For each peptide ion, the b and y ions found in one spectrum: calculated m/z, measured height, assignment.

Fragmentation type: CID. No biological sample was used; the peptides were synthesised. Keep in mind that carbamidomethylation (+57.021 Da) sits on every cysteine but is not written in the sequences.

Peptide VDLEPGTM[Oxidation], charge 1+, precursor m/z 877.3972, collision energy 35
267.101 1 y2+
421.175 100 y4+
550.218 2 y5+
663.302 2 y6+
712.351 9 b7+

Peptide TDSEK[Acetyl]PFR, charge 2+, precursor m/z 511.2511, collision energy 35
175.119 5 y1+
217.082 25 b2+
295.176 3 y4++
304.114 6 b3+
322.187 2 y2+
359.698 2 y5++
403.214 58 y6++
419.240 100 y3+
424.195 1 b7++
433.157 11 b4+
460.727 5 y7++
589.346 46 y4+
603.262 33 b5+
700.315 2 b6+
718.388 15 y5+
805.420 57 y6+
847.383 5 b7+
920.447 1 y7+

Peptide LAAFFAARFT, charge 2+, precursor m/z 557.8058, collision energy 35
185.128 12 b2+
256.166 14 b3+
267.134 30 y2+
356.692 3 y6++
403.234 26 b4+
423.235 42 y3+
424.742 65 b8++
430.227 4 y7++
465.745 15 y8++
494.272 50 y4+
498.277 49 b9++
501.264 46 y9++
550.302 25 b5+
565.309 58 y5+
621.340 25 b6+
692.377 21 b7+
712.378 100 y6+
848.478 89 b8+
859.446 29 y7+
930.483 44 y8+
995.546 24 b9+
1001.520 2 y9+

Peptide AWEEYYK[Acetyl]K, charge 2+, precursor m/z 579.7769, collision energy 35
258.124 42 b2+
317.218 8 y2+
387.166 11 b3+
451.219 2 y6++
480.282 17 y3+
516.209 9 b4+
544.258 10 y7++
643.345 22 y4+
679.272 9 b5+
772.388 41 y5+
842.336 4 b6+
901.430 100 y6+
1012.441 19 b7+

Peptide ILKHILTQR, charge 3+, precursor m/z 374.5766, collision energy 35
175.119 25 y1+
202.616 1 y3++
227.175 21 b2+
246.668 3 b4++
259.158 11 y4++
303.178 21 y2+
315.700 8 y5++
355.270 5 b3+
359.752 34 b6++
384.230 48 y6++
404.225 72 y3+
410.276 3 b7++
448.277 76 y7++
474.305 24 b8++
492.329 34 b4+
504.819 100 y8++
517.309 39 y4+
605.413 15 b5+
630.393 8 y5+
767.452 9 y6+